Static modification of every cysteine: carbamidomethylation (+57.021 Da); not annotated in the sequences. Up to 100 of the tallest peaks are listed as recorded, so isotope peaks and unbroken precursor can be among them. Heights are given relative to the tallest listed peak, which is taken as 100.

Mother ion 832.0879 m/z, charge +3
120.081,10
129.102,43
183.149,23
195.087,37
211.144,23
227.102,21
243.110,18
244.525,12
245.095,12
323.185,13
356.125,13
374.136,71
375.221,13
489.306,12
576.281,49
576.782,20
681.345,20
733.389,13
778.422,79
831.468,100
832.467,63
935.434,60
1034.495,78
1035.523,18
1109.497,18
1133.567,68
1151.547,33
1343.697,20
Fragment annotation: y3 +VEK 375.221 | y9 935.434 | y10 +V 1034.495 | y11 +V 1133.567 | y13 +PL 1343.697 | b2 +GH 195.087 | b3 +K 323.185 | b7 778.422 | b10 +PEM(+15.99) 1151.547 | b10++ 576.281 | b12++ +PL 681.345 | y1-H2O 129.102 | internal-PL-CO 183.149 | internal-PL 211.144 | internal-PE 227.102 | internal-M(+15.99)P 245.095 | internal-PEM(+15.99)-H2O 356.125 | internal-PEM(+15.99) 374.136 | b10++ isotope 576.782
Best hit: GHKIENVPEM(+15.99)PLVVSDSAEAVEK
Conf.: 0.90
Modified residues: oxidation on M10; Monoisotopic mass: 2493.2421 Da; Backbone bonds with an ion: 8 of 22; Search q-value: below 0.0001; Precursor neutral mass: 2493.242 Da; Order taken from the database: G1-H2, I4-V7, P8-M10, P11-L12, S15-A20, V21-K23

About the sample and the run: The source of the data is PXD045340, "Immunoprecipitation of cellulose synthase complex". Sampled organism(s): Arabidopsis thaliana. The study looks for proteins that interact with the cellulose synthase complex in Arabidopsis. It uses GFP-Trap co-immunoprecipitation from seedlings expressing YFP-CESA6 as bait, with a plasma membrane marker, LTi6b-GFP, as the control, followed by LC-MS/MS. Experimental condition: material: seedlings; genotype: expressing LTi6b-GFP; treatment: control bait LTi6b-GFP; time: 10 days old; extract: GFP-Trap immunoprecipitation, on-bead trypsin digest. Digestion: trypsin. Run on Q Exactive, fragmented with HCD.